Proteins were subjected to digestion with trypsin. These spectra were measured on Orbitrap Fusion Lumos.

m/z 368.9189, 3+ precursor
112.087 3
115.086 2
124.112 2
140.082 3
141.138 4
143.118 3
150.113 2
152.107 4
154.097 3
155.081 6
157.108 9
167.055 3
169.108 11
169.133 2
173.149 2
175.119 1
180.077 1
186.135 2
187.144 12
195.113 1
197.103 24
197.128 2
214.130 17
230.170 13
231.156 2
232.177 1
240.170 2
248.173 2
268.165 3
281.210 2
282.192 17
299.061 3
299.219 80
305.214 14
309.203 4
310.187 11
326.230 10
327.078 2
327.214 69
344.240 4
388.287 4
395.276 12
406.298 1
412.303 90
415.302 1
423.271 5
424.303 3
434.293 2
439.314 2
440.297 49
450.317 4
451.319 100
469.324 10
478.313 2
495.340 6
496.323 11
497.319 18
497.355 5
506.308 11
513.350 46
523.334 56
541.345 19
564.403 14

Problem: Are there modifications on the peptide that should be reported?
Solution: Yes. What should be reported: a TMTpro tag on K7.

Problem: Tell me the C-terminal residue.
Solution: That is lysine (K).

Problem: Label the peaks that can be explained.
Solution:
  112.087 immonium R-NH3
  186.135 a2
  197.103 b2-NH3
  214.130 b2
  299.219 a3
  305.214 intact tag
  309.203 b3-H2O
  310.187 b3-NH3
  327.214 b3
  412.303 a4
  423.271 b4-NH3
  434.293 y1-NH3
  440.297 b4
  451.319 y1
  513.350 a5
  523.334 b5-H2O
  541.345 b5
  564.403 y2

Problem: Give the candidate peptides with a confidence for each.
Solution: RGILTLK[TMTpro] 0.98